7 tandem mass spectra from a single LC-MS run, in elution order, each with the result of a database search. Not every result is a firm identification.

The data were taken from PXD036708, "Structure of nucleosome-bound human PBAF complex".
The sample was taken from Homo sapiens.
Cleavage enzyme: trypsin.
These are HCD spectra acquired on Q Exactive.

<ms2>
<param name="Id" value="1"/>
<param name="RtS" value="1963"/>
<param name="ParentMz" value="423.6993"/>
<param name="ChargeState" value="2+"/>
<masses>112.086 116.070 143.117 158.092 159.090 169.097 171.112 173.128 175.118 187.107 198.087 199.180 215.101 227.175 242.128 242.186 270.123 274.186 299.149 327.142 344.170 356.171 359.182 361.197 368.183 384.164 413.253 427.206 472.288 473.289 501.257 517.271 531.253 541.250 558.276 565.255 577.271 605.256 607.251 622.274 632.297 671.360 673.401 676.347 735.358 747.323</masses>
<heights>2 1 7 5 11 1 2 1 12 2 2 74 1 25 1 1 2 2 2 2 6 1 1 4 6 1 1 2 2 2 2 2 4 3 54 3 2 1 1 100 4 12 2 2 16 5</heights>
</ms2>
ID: VDDNEVR
Conf.: 80%
Next best: anything else 20%
Fragment matches: 112.086 -> imm(R-17); 158.092 -> y1-17; 175.118 -> y1; 187.107 -> a2; 215.101 -> b2; 274.186 -> y2; 517.271 -> y4; 632.297 -> y5; 747.323 -> y6

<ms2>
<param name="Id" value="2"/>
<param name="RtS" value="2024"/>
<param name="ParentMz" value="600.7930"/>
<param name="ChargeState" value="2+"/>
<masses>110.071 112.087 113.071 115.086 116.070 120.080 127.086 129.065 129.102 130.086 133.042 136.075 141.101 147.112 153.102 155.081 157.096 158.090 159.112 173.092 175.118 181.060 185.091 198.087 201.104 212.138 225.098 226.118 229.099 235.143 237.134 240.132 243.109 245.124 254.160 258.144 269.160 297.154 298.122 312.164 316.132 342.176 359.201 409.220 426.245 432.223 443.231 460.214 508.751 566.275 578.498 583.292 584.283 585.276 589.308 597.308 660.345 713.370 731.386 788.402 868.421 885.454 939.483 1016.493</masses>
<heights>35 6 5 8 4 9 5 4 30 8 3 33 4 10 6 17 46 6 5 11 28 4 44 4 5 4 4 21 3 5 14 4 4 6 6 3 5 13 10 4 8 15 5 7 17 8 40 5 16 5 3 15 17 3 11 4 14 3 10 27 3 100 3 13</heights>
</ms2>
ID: SPMPGAAYPRPG
Conf.: 99%
Fragment matches: 112.087 -> imm(R-17); 129.065 -> internal GA; 136.075 -> imm(Y); 155.081 -> y2-18; 157.096 -> a2; 173.092 -> y2; 185.091 -> b2; 201.104 -> internal PM-28; 226.118 -> internal PGA; 229.099 -> internal PM; 254.160 -> internal PR; 297.154 -> internal PGAA; 298.122 -> b3-18; 312.164 -> y3-17; 316.132 -> b3; 409.220 -> y4-17; 426.245 -> y4; 443.231 -> y9(2+); 460.214 -> internal PGAAY; 508.751 -> y10(2+); 589.308 -> y5; 660.345 -> y6; 731.386 -> y7; 788.402 -> y8; 868.421 -> y9-17; 885.454 -> y9; 1016.493 -> y10

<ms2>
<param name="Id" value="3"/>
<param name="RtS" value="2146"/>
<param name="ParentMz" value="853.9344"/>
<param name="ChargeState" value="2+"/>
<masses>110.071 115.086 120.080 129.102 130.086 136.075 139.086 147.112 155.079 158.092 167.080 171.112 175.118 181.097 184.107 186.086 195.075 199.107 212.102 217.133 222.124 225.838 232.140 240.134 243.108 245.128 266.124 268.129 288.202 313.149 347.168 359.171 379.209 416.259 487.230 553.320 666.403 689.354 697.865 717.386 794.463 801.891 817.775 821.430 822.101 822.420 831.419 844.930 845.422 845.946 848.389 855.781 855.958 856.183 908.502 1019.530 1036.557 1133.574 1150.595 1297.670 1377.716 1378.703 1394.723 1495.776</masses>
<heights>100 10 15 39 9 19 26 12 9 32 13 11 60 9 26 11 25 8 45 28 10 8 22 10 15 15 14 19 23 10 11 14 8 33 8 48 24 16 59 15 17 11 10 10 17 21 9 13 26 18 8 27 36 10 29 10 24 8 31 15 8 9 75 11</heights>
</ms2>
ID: [Carbamidomethyl]-GPTPFNQNQLHQLR
Conf.: 70%
Next best: anything else 30%
Fragment matches: 110.071 -> imm(H); 120.080 -> imm(F); 158.092 -> y1-17; 171.112 -> internal PT-28; 175.118 -> y1; 181.097 -> internal PT-18; 184.107 -> a2; 199.107 -> internal PT; 212.102 -> b2; 217.133 -> internal PF-28; 243.108 -> internal NQ; 245.128 -> internal PF; 266.124 -> internal HQ; 288.202 -> y2; 313.149 -> b3; 359.171 -> internal PFN; 379.209 -> internal QLH; 416.259 -> y3; 487.230 -> internal PFNQ; 553.320 -> y4; 666.403 -> y5; 689.354 -> y11-17(2+); 697.865 -> y11(2+); 794.463 -> y6; 844.930 -> prec-18(2+); 845.422 -> prec-17(2+); 908.502 -> y7; 1019.530 -> y8-17; 1036.557 -> y8; 1133.574 -> y9-17; 1150.595 -> y9; 1297.670 -> y10; 1394.723 -> y11; 1495.776 -> y12

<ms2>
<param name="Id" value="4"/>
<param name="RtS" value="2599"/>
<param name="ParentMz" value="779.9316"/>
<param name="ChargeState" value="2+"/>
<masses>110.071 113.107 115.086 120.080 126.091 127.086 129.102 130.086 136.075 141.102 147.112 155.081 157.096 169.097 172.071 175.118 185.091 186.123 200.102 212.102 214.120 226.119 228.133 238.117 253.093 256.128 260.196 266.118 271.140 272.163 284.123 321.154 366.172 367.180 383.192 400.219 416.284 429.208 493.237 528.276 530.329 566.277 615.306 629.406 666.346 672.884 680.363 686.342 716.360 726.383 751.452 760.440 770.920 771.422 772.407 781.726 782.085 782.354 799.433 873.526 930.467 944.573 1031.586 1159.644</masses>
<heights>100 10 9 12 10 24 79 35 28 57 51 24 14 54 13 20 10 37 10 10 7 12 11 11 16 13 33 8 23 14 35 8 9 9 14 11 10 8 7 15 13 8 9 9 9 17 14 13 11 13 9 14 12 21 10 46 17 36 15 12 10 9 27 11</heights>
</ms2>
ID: VDK[Carbamidomethyl]QSALMVNGVLK
Conf.: 55%
Next best: [Carbamidomethyl]-VDKQSALMVNGVLK 15%; anything else 30%
Localization is not certain.
Fragment matches (top candidate): 129.102 -> y1-18; 130.086 -> y1-17; 147.112 -> y1; 260.196 -> y2; 271.140 -> internal VNG; 383.192 -> b3-17; 400.219 -> b3; 416.284 -> y4; 429.208 -> internal DK[Carbamidomethyl]Q; 528.276 -> b4; 530.329 -> y5; 615.306 -> b5; 629.406 -> y6; 672.884 -> y12(2+); 686.342 -> b6; 760.440 -> y7; 770.920 -> prec-18(2+); 771.422 -> prec-17(2+); 799.433 -> b7; 873.526 -> y8; 930.467 -> b8; 1031.586 -> y10; 1159.644 -> y11

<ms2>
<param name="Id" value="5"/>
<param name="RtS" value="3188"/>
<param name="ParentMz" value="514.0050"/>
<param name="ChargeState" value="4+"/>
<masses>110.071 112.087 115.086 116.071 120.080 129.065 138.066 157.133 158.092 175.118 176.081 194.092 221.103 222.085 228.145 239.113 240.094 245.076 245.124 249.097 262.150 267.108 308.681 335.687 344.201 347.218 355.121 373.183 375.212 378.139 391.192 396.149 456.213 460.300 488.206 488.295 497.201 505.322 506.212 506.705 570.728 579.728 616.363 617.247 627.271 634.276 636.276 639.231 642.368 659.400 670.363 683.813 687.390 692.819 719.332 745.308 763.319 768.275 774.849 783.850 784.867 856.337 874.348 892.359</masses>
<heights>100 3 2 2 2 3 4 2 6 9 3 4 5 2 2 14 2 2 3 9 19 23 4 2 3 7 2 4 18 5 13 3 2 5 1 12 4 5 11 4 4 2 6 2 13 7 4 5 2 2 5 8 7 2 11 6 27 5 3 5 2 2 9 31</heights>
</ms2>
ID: not identified

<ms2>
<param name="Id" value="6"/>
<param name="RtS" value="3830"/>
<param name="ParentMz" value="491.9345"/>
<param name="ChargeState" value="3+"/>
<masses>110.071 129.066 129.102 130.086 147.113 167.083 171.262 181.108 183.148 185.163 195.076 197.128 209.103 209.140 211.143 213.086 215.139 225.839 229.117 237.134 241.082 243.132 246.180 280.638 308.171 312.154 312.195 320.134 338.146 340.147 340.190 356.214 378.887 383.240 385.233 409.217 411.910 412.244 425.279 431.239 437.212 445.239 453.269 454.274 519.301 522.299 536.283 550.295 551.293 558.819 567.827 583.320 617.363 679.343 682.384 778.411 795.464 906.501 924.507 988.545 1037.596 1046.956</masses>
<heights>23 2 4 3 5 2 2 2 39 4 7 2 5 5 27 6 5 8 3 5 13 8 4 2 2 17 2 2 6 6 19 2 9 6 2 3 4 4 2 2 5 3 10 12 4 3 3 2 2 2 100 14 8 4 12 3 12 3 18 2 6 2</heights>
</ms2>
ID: [Glu->pyro-Glu]-EEVPLELVEAHVK
Conf.: 75%
Next best: anything else 25%
Fragment matches: 110.071 -> imm(H); 129.102 -> y1-18; 130.086 -> y1-17; 147.113 -> y1; 181.108 -> internal AH-28; 183.148 -> internal PL-28; 197.128 -> internal VP; 209.103 -> internal AH; 209.140 -> internal HV-28; 211.143 -> internal PL; 213.086 -> a2; 215.139 -> internal LE-28; 229.117 -> internal EV; 237.134 -> internal HV; 241.082 -> b2; 243.132 -> internal LE; 246.180 -> y2; 308.171 -> internal AHV; 312.154 -> a3; 320.134 -> internal EAH-18; 338.146 -> internal EAH; 340.147 -> b3; 356.214 -> internal LEL; 378.887 -> y10(3+); 383.240 -> y3; 411.910 -> y11(3+); 412.244 -> y11(3+) isotope; 437.212 -> internal VEAH; 453.269 -> internal PLEL; 454.274 -> y4; 519.301 -> y9(2+); 550.295 -> b5; 558.819 -> y10-18(2+); 567.827 -> y10(2+); 583.320 -> y5; 617.363 -> y11(2+); 682.384 -> y6; 795.464 -> y7; 906.501 -> y8-18; 924.507 -> y8; 1037.596 -> y9

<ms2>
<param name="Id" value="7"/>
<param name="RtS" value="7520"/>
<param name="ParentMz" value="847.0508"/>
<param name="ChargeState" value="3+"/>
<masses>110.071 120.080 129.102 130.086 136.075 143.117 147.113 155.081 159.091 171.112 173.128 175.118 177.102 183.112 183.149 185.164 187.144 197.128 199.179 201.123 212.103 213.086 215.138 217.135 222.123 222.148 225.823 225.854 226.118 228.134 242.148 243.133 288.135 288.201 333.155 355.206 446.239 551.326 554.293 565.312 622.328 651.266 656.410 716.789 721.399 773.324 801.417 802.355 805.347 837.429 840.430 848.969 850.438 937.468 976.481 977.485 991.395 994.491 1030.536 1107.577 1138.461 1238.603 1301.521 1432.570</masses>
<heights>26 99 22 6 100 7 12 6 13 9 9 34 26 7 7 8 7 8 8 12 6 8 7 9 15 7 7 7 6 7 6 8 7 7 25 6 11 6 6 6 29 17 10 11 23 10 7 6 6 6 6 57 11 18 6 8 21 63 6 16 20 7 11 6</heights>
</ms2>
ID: [Carbamidomethyl]-FQLEDDGEFYMIGSEVGNYLR
Conf.: 50%
Next best: anything else 50%
Fragment matches: 120.080 -> imm(F); 136.075 -> imm(Y); 143.117 -> internal IG-28; 171.112 -> internal IG; 175.118 -> y1; 177.102 -> a1; 215.138 -> internal LE-28; 242.148 -> internal QL; 243.133 -> internal LE; 288.201 -> y2; 333.155 -> b2; 446.239 -> b3; 554.293 -> y10(2+); 565.312 -> y4; 622.328 -> y5; 721.399 -> y6; 850.438 -> y7; 937.468 -> y8; 976.481 -> y9-18; 991.395 -> b8; 994.491 -> y9; 1107.577 -> y10; 1138.461 -> b9; 1238.603 -> y11; 1301.521 -> b10; 1432.570 -> b11